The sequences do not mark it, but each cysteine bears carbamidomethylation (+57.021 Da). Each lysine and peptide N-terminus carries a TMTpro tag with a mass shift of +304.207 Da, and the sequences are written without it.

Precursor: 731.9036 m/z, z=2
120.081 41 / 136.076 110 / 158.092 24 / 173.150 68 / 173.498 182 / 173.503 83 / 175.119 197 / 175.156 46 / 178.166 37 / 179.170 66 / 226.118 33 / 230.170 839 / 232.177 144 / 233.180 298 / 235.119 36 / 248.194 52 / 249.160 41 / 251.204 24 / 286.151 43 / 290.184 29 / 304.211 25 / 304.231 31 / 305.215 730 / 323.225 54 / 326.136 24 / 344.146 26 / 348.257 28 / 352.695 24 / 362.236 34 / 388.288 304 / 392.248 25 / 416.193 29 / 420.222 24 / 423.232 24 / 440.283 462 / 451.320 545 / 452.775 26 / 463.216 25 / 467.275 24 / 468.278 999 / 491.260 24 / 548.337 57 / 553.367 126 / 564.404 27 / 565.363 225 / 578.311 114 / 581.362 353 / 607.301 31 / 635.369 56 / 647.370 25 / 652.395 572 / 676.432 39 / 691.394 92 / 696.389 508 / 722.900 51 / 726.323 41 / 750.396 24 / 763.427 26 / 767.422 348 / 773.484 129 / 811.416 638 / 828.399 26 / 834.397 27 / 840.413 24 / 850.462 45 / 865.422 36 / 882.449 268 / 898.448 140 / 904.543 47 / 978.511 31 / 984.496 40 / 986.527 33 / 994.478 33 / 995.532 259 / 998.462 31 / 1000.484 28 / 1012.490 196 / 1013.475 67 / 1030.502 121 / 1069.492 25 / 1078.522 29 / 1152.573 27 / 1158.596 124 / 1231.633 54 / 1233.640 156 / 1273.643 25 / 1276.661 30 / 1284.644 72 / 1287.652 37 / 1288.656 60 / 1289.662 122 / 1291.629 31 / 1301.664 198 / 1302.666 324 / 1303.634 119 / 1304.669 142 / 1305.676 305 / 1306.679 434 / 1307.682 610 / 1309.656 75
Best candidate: YLDDSNK
Posterior probability: 70%
Competing matches: nothing close
Interpreted peaks:
468.28 → b1
305.22 → tag ion
811.42 → b4
652.40 → y3
451.32 → y1
696.39 → b3
440.28 → a1
581.36 → b2
767.42 → y4
882.45 → y5
995.53 → y6
565.36 → y2
1012.49 → b6
898.45 → b5
553.37 → a2
136.08 → Imm-Y
548.34 → y2-NH3
635.37 → y3-NH3
722.90 → parent-H2O++
984.50 → a6
865.42 → y5-NH3
994.48 → b6-H2O
978.51 → y6-NH3
344.15 → int(LDD)
750.40 → y4-NH3

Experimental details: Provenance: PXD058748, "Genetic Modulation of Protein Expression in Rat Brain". The sample originates from Rattus norvegicus. Recorded for this sample: material: whole brain. Protease: trypsin. Spectra were recorded on Orbitrap Fusion using HCD fragmentation.